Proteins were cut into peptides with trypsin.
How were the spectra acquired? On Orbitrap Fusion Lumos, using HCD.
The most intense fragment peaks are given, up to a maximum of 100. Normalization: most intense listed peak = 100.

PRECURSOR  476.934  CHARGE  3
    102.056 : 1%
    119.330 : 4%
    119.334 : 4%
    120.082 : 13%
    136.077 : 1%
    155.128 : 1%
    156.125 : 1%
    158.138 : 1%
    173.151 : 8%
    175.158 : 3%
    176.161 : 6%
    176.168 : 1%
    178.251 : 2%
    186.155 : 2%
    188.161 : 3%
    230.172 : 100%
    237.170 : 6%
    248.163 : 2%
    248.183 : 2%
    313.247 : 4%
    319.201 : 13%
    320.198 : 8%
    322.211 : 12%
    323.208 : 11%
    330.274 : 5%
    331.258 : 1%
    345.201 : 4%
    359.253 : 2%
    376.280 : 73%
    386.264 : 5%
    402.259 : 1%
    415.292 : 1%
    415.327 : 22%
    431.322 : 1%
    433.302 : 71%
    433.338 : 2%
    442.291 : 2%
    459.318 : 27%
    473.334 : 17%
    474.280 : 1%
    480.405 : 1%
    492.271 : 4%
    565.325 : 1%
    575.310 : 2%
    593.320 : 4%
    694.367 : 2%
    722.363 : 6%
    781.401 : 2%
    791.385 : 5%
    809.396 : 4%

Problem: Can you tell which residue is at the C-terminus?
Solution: Lysine, i.e. K.

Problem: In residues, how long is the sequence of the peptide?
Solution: Its length is 8 residues.

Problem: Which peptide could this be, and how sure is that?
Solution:
1) (+229.16)-DFTESFPK(+229.16) 99%

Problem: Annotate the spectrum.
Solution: E immonium = 102.06, F immonium = 120.08, cleaved tag = 230.17, y2++ = 237.17, b1 = 345.20, y1-NH3 = 359.25, y1 = 376.28, y2 = 473.33, b2 = 492.27, a3 = 565.33, b3-H2O = 575.31, b3 = 593.32, a4 = 694.37, b4 = 722.36, a5 = 781.40, b5-H2O = 791.39, b5 = 809.40

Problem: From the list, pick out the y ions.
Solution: y1 and y2.

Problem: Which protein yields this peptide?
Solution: TraB family protein (Dhaf_2666, B8FW80), residues 180 to 187.

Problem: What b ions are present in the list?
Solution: b1, b2, b3, b4 and b5.